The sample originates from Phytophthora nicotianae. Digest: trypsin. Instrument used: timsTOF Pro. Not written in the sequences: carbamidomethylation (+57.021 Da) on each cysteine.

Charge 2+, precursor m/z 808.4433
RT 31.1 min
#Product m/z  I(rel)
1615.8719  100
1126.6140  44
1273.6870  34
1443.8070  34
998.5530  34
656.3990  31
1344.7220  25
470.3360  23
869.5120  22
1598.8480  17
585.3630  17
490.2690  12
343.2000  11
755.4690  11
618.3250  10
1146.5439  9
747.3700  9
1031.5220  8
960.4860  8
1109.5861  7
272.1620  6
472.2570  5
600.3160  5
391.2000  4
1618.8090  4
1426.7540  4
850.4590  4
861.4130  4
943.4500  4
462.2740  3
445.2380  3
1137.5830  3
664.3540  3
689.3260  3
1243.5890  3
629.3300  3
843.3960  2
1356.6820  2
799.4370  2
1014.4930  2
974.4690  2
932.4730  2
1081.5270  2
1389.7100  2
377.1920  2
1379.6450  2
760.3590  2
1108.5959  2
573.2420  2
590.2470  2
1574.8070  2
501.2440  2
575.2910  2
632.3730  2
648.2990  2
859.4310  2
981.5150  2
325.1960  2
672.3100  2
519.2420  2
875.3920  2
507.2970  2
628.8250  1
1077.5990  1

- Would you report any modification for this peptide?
  None to report.

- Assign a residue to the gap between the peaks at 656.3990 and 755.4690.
  Delta = 99.0700; match: valine (V) (residue mass 99.0684).

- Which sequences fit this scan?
  - TAVAFQENVADPILK	99%

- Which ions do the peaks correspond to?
  272.1620 (b3); 343.2000 (b4); 462.2740 (a5); 470.3360 (y4); 472.2570 (b5-H2O); 490.2690 (b5); 585.3630 (y5); 600.3160 (b6-H2O); 618.3250 (b6); 628.8250 (y11-NH3^2); 656.3990 (y6); 664.3540 (y12-NH3^2); 747.3700 (b7); 755.4690 (y7); 799.4370 (p-H2O^2); 843.3960 (b8-H2O); 861.4130 (b8); 869.5120 (y8); 943.4500 (b9-NH3); 960.4860 (b9); 998.5530 (y9); 1014.4930 (b10-NH3); 1031.5220 (b10); 1108.5959 (y10-H2O); 1109.5861 (y10-NH3); 1126.6140 (y10); 1146.5439 (b11); 1243.5890 (b12); 1273.6870 (y11); 1344.7220 (y12); 1356.6820 (b13); 1426.7540 (y13-NH3); 1443.8070 (y13); 1615.8719 (p)

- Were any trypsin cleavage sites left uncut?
  Zero missed sites.

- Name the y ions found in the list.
  y4, y5, y6, y7, y8, y9, y10, y11, y12 and y13.